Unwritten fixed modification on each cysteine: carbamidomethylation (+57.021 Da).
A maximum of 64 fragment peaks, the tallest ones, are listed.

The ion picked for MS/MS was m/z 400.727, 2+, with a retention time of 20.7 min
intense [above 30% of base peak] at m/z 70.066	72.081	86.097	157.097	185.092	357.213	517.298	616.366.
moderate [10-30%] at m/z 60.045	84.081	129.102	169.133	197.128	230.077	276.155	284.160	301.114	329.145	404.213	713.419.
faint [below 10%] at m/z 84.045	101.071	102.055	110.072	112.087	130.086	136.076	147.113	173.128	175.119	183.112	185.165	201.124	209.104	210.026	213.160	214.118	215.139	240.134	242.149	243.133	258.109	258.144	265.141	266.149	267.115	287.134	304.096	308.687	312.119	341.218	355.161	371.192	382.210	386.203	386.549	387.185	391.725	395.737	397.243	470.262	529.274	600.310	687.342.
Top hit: SPVLQEK
Estimated confidence: 99%
Modified residues: none
Monoisotopic mass: 799.4440 Da
Bond coverage: 6 of 6
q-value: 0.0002
Source protein: Zinc finger protein 316 (ZNF316, A6NFI3)
Location: 112-118
Residues the ladder does not order: none
Interpreted peaks:
mz,ion
60.045,a(1)
70.066,imm. P
72.081,imm. V
84.045,imm. E-H2O
84.081,imm. K-NH3
86.097,imm. L/I
101.071,imm. Q
102.055,imm. E
129.102,y(1)-H2O
130.086,y(1)-NH3
147.113,y(1)
157.097,a(2)
169.133,int PV-CO
185.092,b(2)
185.165,int VL-CO
197.128,int PV
213.160,int VL
242.149,int LQ
258.109,int QE
258.144,y(2)-H2O
266.149,b(3)-H2O
276.155,y(2)
284.160,b(3)
308.687,y(5)^2
341.218,int VLQ
357.213,y(6)^2
371.192,int LQE
386.203,y(3)-H2O
387.185,y(3)-NH3
391.725,prec-H2O^2
397.243,b(4)
404.213,y(3)
470.262,int VLQE
517.298,y(4)
616.366,y(5)
713.419,y(6)

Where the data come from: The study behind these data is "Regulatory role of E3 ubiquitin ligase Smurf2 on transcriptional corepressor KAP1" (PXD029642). The biological material was derived from Homo sapiens. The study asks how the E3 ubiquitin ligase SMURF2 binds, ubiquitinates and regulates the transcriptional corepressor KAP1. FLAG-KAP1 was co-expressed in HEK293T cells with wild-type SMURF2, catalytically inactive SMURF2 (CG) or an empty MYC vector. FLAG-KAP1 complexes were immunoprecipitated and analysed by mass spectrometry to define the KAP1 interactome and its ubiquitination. Recorded for this sample: strain: HEK293T; material: cells; genotype: FLAG-KAP1 overexpression. The proteins were cleaved with trypsin. Data were collected with HCD fragmentation on Q Exactive.